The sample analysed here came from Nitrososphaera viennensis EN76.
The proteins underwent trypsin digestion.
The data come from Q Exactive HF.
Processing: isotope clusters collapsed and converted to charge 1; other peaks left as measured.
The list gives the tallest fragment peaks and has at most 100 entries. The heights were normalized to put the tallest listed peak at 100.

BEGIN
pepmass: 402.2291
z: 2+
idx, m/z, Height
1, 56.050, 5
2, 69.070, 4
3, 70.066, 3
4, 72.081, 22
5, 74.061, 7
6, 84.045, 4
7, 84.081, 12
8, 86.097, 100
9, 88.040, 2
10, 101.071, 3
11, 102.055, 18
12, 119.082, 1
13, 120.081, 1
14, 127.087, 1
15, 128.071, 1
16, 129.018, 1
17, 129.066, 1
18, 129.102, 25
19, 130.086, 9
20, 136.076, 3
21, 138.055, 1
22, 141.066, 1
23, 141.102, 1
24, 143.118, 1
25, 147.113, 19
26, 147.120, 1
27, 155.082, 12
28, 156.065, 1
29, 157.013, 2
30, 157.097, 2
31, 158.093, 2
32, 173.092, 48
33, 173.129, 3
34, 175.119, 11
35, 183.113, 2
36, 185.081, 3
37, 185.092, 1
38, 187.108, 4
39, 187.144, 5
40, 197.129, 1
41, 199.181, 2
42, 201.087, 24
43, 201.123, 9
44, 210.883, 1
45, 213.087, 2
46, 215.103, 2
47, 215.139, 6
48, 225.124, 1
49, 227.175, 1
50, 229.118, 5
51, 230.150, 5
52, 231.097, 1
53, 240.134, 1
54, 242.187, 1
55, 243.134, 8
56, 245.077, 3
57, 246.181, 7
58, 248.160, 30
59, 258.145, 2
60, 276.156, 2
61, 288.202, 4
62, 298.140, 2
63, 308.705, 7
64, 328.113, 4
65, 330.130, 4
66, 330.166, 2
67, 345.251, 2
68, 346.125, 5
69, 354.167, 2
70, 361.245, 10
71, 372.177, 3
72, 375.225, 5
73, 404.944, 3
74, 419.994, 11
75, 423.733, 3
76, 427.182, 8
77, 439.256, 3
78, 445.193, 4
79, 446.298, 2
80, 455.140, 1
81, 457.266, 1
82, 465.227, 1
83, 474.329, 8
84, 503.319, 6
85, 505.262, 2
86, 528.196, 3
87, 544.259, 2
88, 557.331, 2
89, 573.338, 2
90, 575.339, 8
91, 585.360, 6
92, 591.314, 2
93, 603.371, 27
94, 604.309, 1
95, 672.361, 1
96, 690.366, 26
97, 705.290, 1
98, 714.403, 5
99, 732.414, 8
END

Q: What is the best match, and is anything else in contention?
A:
#1 AEELITK | very strong

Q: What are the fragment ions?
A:
74.061 Imm-T
84.045 Imm-E-H2O
84.081 Imm-K-NH3
86.097 Imm-L/I
102.055 Imm-E
129.102 y(1)-H2O
130.086 y(1)-NH3
147.113 y(1)
173.092 a(2)
187.144 int. IT-CO
197.129 int. IT-H2O
199.181 int. LI-CO
201.087 b(2)
215.139 int. IT
225.124 int. EL-H2O
227.175 int. LI
230.150 y(2)-H2O
243.134 int. EL
248.160 y(2)
330.130 b(3)
354.167 int. EEL-H2O
361.245 y(3)
372.177 int. EEL
457.266 int. ELIT
474.329 y(4)
585.360 y(5)-H2O
603.371 y(5)
714.403 y(6)-H2O
732.414 y(6)

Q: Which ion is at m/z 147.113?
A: For m/z 147.113, the assignment is y(1): the last residue (K), charge 1+.

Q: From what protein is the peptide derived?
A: Archaeal thermosome (ths4, A0A060HLU1), residues 110 to 116.